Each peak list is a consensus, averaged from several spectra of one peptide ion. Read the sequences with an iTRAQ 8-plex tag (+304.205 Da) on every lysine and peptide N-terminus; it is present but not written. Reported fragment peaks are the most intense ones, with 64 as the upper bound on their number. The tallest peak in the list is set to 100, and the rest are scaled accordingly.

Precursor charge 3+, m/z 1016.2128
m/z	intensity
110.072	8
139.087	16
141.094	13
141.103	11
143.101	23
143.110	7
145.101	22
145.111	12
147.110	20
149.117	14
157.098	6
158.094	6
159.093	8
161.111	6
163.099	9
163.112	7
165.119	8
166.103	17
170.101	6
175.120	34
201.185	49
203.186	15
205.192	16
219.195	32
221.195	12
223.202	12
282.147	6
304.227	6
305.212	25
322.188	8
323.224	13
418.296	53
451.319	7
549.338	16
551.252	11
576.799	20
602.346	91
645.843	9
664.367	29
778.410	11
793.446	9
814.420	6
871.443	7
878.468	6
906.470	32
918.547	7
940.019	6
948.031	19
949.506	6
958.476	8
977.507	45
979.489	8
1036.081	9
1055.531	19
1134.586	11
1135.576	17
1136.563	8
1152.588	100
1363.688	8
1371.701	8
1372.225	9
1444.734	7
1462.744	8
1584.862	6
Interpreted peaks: 158.09 = y1-NH3, 159.09 = imm W, 175.12 = y1, 282.15 = internal PPS, 305.21 = whole tag, 418.30 = b1, 549.34 = b2, 551.25 = internal PPSGPN(+0.98), 576.80 = y11^2, 602.35 = y5, 664.37 = b3, 778.41 = b4, 814.42 = y7, 871.44 = y8, 878.47 = a5, 906.47 = b5, 918.55 = internal PTTSVK, 948.03 = b12^2, 949.51 = a6, 958.48 = y9, 977.51 = b6, 1036.08 = b14-H2O^2, 1055.53 = y10, 1134.59 = y11-H2O, 1135.58 = y11-NH3, 1136.56 = y11-NH3+i, 1152.59 = y11, 1363.69 = b10, 1371.70 = b21-NH3^2, 1444.73 = b11-H2O, 1462.74 = b11, 1584.86 = y12
Best candidate: LMDNQAPTTSVKPPSGPN(+0.98)GAWLR (almost certain, 99%)
Mods: deamidation on N18
Chemical formula: C120[13C]14H216N36[15N]2O40S
Calculated monoisotopic mass: 3045.6167 Da
Explained intensity: 61%
Bond coverage: 15 of 22
Taxon: Escherichia coli
Order not shown by the fragments: P7-S10, P17-N18, G19-L22

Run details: The sample comes from Escherichia coli. Ion dissociation was performed by HCD.